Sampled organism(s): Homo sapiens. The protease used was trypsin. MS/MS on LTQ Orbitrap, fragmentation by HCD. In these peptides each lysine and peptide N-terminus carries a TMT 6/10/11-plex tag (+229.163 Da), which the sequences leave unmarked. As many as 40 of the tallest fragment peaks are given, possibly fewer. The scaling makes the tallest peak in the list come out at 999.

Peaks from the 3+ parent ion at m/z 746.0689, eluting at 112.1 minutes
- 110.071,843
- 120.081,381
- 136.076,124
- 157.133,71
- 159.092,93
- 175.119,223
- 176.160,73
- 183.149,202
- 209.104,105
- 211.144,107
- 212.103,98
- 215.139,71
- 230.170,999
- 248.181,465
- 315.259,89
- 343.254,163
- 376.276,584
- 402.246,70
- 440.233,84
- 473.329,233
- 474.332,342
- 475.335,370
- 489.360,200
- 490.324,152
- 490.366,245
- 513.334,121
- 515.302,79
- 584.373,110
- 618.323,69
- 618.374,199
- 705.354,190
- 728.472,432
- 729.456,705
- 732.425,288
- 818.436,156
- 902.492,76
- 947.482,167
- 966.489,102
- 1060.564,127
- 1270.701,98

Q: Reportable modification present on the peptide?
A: Yes, specifically oxidation on M5.

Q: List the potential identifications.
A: IFQNM[Oxidation]SPLLELSSENLR
Reliability: 0.99

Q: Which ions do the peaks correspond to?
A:
230.17 whole tag
120.08 imm(F)
732.43 b4
175.12 y1
705.35 y6
947.48 y8
343.25 b1
818.44 y7
490.32 b2
1060.56 y9
966.49 b6
1270.70 y11
315.26 a1
902.49 b6-CH4SO
402.25 y3
618.32 y5

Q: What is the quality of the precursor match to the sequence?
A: Error +3.4 ppm vs. calculated m/z 746.0663.

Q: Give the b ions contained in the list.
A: b1, b2, b4 and b6.

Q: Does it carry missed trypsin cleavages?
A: Count: 0.